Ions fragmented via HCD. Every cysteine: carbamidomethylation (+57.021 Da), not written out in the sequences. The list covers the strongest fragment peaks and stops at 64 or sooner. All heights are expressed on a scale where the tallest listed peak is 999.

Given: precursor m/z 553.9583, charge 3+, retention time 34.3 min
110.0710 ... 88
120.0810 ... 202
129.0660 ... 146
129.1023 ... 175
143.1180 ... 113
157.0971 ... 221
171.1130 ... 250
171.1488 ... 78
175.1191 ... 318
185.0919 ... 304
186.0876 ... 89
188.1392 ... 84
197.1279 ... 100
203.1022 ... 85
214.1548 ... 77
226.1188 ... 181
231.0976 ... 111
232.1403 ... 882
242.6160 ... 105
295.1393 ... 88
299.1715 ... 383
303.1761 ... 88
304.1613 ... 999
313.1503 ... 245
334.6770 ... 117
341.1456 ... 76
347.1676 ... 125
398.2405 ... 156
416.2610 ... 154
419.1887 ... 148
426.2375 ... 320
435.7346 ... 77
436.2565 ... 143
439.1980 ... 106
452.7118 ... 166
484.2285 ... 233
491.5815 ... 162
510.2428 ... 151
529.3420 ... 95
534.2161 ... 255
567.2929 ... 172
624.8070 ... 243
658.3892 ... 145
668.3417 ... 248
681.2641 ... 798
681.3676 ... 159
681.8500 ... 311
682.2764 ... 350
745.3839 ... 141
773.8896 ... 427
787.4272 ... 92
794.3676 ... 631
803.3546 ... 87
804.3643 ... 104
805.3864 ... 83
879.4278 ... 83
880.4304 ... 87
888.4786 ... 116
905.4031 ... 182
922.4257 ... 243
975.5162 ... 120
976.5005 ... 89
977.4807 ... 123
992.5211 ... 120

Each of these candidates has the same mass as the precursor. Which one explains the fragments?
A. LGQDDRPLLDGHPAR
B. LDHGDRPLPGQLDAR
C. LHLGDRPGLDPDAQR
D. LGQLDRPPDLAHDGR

Answer: D

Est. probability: 0.99
Fragment matches: 232.1403 is y2; 773.8896 is y14^2; 299.1715 is b3; 175.1191 is y1; 171.1130 is b2; 668.3417 is y6; 624.8070 is y11^2; 484.2285 is y4; 567.2929 is y10^2; 745.3839 is y13^2; 347.1676 is y3; 977.4807 is y9; 992.5211 is b9; 334.6770 is y6^2; 143.1180 is a2; 242.6160 is y4^2; 110.0710 is immonium H; 880.4304 is y8